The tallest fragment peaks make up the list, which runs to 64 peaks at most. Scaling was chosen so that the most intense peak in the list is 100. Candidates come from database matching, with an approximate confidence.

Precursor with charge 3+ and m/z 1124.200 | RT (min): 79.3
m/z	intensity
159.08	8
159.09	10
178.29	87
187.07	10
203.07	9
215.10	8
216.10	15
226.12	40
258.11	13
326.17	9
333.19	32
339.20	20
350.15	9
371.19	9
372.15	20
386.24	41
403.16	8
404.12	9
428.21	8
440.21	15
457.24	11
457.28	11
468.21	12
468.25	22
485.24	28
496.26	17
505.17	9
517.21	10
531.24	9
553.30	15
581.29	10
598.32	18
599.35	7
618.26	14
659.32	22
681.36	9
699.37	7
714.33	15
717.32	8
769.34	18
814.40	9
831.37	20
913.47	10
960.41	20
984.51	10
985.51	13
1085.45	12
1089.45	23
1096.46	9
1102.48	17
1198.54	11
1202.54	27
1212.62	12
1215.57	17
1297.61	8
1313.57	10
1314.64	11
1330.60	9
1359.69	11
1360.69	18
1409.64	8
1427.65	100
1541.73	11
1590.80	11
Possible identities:
- DAANLLTNC(cam)EIVVDSSQLPQLEEGDYYWK, 99%
Elemental formula: C148H224N36O52S | Bond coverage: 18 of 28 | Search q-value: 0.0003 | Protein match: Ribosome maturation factor RimM (rimM, P0A7X8) | Protein positions: 81-109 | Observed mass: 3369.578 Da | Order not fixed by the main ion series: D1-A2, N8-E10, V13-L18, G24-D25, W28-K29
Fragment matches:
333.19  y2
496.26  y3
659.32  y4
831.37  y6
960.41  y7
1089.45  y8
1202.54  y9
1330.60  y10
1427.65  y11
714.33  y11++
187.07  b2
258.11  b3
372.15  b4
485.24  b5
598.32  b6
699.37  b7
1102.48  b10
1215.57  b11
1314.64  b12
1313.57  y10-NH3
1409.64  y11-H2O
468.21  b5-NH3
581.29  b6-NH3
681.36  b7-H2O
1085.45  b10-NH3
1198.54  b11-NH3
1297.61  b12-NH3
159.08  a2
457.24  a5
203.07  int DS
215.10  int VD
216.10  int TN
226.12  int PQ
339.20  int QLP
350.15  int YW
371.19  int QLE
403.16  int C(cam)EI
404.12  int NC(cam)E
468.25  int PQLE
505.17  int TNC(cam)E
517.21  int NC(cam)EI
159.09  imm W

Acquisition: Sample species: Escherichia coli. Anti-FLAG pulldown with TEV elution; sulfo-SDA crosslinking (50-1000 µM) with UV stimulation at 365 nm; LysC/trypsin digestion; Superdex peptide SEC fractionation; nanoLC on 50 cm EASY-Spray C18; Orbitrap Fusion Lumos DDA with HCD; xiSEARCH. Peptides were produced with trypsin as the protease. The instrument in this experiment was Orbitrap Fusion Lumos.